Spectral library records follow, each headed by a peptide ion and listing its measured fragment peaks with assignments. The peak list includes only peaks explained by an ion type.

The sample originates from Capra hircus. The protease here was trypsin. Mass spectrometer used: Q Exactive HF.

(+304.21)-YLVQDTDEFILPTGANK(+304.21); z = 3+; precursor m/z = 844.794
(1415.713, 2993) = b9
(1268.624, 10000) = b8
(1139.585, 3985) = b7
(1024.560, 1988) = b6
(1006.560, 817) = b6-H2O
(1004.593, 2134) = y7
(923.507, 3987) = b5
(891.515, 9279) = y6
(808.486, 3722) = b4
(794.463, 2093) = y5
(693.417, 3788) = y4
(680.423, 8833) = b3
(636.391, 1773) = y3
(581.355, 7908) = b2
(565.354, 2963) = y2
(553.360, 1038) = a2
(468.271, 8515) = b1
(451.315, 5308) = y1
(446.265, 3546) = y6^2
(440.280, 1178) = a1
(305.208, 2314) = whole tag
(256.128, 1422) = internal PTG
(199.108, 1482) = internal PT
(171.114, 2704) = internal PT-CO
(136.076, 1854) = Y immonium
(102.055, 1520) = E immonium
(101.071, 1036) = Q immonium
Confidence in the match: 0.99